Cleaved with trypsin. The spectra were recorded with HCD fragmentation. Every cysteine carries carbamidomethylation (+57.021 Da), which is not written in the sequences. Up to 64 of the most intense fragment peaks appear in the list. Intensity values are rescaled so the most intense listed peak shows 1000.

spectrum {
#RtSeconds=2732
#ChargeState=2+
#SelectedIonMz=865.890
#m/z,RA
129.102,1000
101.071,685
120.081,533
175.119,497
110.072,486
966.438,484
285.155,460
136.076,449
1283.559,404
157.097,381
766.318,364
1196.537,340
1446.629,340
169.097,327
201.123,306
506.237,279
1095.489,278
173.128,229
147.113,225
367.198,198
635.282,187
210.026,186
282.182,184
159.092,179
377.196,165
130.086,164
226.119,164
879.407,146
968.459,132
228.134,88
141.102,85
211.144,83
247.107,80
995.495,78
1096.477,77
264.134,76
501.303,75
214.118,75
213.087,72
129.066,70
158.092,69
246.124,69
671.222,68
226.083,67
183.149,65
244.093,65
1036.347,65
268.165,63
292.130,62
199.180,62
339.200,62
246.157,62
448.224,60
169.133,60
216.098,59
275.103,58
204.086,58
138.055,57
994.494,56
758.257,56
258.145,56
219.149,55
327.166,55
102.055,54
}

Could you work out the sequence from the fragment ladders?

At charge 2+, a precursor m/z of 865.890 gives a neutral mass of 1729.765 Da.

In the y series, reading runs from the C-terminus and begins at water plus a proton (19.018):
y1 175.119: +156.101 = R
y2 246.157: +71.038 = A
y3 377.196: +131.039 = M
y4 506.237: +129.041 = E
y5 635.282: +129.045 = E
y6 766.318: +131.036 = M
y7 879.407: +113.089 = L/I
y8 966.438: +87.031 = S
y9 1095.489: +129.051 = E
y10 1196.537: +101.048 = T
y11 1283.559: +87.022 = S
y12 1446.629: +163.070 = Y
Interval from the last y ion to the full peptide (MH+): 284.14 = maybe F + H, or Q + R; order not shown

b ladder, read from the N-terminal end, beginning with a proton (1.007):
b? 157.097: +156.090 = maybe R, or G + V; order not shown
b? 285.155: +128.058 = Q
b? 448.224: +163.069 = Y

Result: <gap 156.090>QYSTESLMEEMAR, incomplete where a mass is shown. Each L may be isoleucine.

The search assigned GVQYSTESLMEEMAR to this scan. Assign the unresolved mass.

Gap 156.090 -> GV (156.090)
Total: 1729.765 Da calculated, 1729.765 Da from the precursor.

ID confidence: secure
Peak annotations: 129.10 = a2, 101.07 = immonium Q, 175.12 = y1, 966.44 = y8, 285.16 = b3, 136.08 = immonium Y, 1283.56 = y11, 157.10 = b2, 766.32 = y6, 1196.54 = y10, 1446.63 = y12, 201.12 = int SL, 506.24 = y4, 1095.49 = y9, 173.13 = int SL-CO, 635.28 = y5, 377.20 = y3, 879.41 = y7, 228.13 = int VQ, 264.13 = int QY-CO, 158.09 = y1-NH3, 292.13 = int QY, 246.16 = y2, 448.22 = b4, 102.06 = immonium E